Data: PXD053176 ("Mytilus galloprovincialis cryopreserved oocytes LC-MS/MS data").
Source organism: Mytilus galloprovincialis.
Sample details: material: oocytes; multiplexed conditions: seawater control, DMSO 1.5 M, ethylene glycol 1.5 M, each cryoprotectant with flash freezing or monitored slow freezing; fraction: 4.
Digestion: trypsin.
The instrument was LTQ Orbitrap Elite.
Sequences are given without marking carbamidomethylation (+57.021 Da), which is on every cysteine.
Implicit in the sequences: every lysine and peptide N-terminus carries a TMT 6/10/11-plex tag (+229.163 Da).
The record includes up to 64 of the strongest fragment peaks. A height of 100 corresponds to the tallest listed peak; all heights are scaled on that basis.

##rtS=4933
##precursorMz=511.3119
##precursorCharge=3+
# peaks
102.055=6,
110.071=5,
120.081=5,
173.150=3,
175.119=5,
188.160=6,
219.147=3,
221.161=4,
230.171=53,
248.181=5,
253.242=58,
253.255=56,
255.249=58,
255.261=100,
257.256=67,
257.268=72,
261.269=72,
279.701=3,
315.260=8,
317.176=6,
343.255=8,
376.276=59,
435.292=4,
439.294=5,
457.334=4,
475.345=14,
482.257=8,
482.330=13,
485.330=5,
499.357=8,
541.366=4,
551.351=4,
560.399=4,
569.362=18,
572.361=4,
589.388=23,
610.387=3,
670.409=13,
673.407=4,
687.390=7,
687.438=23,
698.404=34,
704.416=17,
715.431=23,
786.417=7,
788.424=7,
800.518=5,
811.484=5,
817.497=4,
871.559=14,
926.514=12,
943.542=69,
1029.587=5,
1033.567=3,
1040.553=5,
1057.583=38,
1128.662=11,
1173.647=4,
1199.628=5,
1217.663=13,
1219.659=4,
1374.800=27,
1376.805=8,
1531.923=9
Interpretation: LRSEIDNVK
Probability correct: 99%
Mods: only the fixed ones | Formula: C61[13C]8H120N16[15N]2O20 | Theoretical neutral mass: 1530.9135 Da | Mass error: +0.2 ppm | Bond coverage: 7 of 8 | Neutral mass: 1530.914 Da | Stretches of unproven order: S3-E4
Identified fragments: 943.542 b6 | 376.276 y1 | 230.171 whole tag | 1057.583 b7 | 698.404 b4-NH3 | 589.388 y3 | 715.431 b4 | 687.438 a4 | 569.362 b3-NH3 | 704.416 y4 | 475.345 y2 | 482.330 b2-NH3 | 926.514 b6-NH3 | 1531.923 precursor | 499.357 b2 | 343.255 b1 | 315.260 a1 | 687.390 y4-NH3 | 102.055 immonium E | 1029.587 a7 | 1040.553 b7-NH3 | 811.484 b5-NH3 | 457.334 y2-H2O | 817.497 y5 | 572.361 y3-NH3 | 1033.567 y7